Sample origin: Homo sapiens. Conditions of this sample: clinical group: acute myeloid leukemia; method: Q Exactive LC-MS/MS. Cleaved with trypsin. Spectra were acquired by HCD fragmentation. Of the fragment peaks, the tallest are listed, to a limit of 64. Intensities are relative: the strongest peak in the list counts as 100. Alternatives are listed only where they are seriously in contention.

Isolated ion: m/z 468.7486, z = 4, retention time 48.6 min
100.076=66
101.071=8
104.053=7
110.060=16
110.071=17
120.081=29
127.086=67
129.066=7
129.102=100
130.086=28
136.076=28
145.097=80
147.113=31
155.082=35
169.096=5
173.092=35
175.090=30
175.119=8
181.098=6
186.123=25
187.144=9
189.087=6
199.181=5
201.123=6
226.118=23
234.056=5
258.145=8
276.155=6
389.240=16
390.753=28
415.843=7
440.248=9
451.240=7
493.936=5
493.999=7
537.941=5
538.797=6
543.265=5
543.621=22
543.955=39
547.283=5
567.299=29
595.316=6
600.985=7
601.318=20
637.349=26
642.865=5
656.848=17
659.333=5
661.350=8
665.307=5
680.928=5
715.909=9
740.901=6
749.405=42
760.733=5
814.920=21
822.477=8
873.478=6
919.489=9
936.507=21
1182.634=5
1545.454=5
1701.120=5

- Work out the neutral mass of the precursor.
  In daltons, 1870.965, from (m/z − 1.00728) × 4.

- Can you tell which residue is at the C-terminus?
  Lysine (K)

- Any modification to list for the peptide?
  No, there is none to report.

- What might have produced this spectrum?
  ATAMGKNYVNGKTFLEK
Conf.: firm
Also possible: none

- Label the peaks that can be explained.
  129.102 y1-H2O
145.097 a2
749.405 y13^2+
543.955 y14^3+ isotope
173.092 b2
155.082 b2-H2O
147.113 y1
120.081 Imm-F
567.299 y15^3+
136.076 Imm-Y
130.086 y1-NH3
637.349 y5
186.123 internal GK
226.118 b3-H2O
543.621 y14^3+
814.920 y14^2+
936.507 y8
656.848 y11^2+
389.240 y3
919.489 y8-NH3
822.477 y7
258.145 y2-H2O
600.985 y16^3+
104.053 Imm-M
276.155 y2
740.901 y13-NH3^2+
543.265 b6-NH3

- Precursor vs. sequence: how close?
  Expected m/z 468.7476; deviation +2.2 ppm.

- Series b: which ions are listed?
  b2.

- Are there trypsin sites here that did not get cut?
  2, located after K6 and K12.

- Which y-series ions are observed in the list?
  y1, y2, y3, y5, y7, y8, y11, y13, y14, y15 and y16.